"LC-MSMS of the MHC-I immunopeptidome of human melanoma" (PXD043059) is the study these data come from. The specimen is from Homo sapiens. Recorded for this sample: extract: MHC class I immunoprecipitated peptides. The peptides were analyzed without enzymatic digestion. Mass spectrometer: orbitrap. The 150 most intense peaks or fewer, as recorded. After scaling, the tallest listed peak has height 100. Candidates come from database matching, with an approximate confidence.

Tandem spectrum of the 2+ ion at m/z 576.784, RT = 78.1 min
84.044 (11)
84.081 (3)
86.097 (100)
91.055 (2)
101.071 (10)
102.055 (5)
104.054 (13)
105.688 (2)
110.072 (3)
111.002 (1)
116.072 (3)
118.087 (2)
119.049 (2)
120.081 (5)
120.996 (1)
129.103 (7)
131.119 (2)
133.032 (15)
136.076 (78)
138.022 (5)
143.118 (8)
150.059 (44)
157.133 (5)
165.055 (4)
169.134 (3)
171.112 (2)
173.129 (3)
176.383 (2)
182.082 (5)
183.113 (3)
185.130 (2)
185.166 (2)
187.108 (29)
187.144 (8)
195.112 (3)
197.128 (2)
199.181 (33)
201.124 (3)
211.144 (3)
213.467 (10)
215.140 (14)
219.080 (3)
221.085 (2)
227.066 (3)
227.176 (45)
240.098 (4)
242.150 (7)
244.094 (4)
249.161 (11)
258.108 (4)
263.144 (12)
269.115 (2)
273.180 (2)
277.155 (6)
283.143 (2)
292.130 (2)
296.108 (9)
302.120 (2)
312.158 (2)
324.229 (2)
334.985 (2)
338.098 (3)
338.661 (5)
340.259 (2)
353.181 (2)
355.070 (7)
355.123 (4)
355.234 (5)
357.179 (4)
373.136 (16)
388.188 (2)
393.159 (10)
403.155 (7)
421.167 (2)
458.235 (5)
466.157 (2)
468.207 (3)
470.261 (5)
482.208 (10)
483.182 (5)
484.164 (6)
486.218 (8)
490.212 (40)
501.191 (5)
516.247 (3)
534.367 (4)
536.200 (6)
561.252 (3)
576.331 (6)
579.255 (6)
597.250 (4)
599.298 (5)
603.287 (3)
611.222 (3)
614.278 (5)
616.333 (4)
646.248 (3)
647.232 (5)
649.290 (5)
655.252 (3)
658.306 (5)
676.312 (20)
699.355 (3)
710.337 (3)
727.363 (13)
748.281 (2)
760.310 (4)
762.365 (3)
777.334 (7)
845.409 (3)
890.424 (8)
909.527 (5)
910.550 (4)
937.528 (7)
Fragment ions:
m/z 150.059: y1
m/z 263.144: y2
m/z 227.176: b2
m/z 355.234: b3
m/z 470.261: b4
m/z 599.298: b5
m/z 727.363: b6
m/z 890.424: b7
m/z 710.337: b6-NH3
m/z 199.181: a2
m/z 240.098: int. EQ-H2O
m/z 242.150: int. LQ
m/z 244.094: int. QD
m/z 249.161: int. YL-CO
m/z 258.108: int. EQ
m/z 277.155: int. YL
m/z 292.130: int. QY
m/z 355.123: int. QDE-H2O
m/z 357.179: int. LQD
m/z 373.136: int. QDE
m/z 486.218: int. LQDE
m/z 501.191: int. QDEQ
m/z 536.200: int. DEQY
m/z 84.044: immonium E-H2O
m/z 86.097: immonium L/I
m/z 101.071: immonium Q
m/z 102.055: immonium E
m/z 104.054: immonium M
m/z 136.076: immonium Y
Rank 1: ILQDEQYLM - very strong
Elemental formula: C51H81N11O17S
Calculated mass: 1151.5533 Da
Cleavages seen: 7 of 8
From protein: DDB1- and CUL4-associated factor 4 (DCAF4, Q8WV16)
Species: Homo sapiens
Precursor neutral mass: 1151.553 Da
Stretches of unproven order: none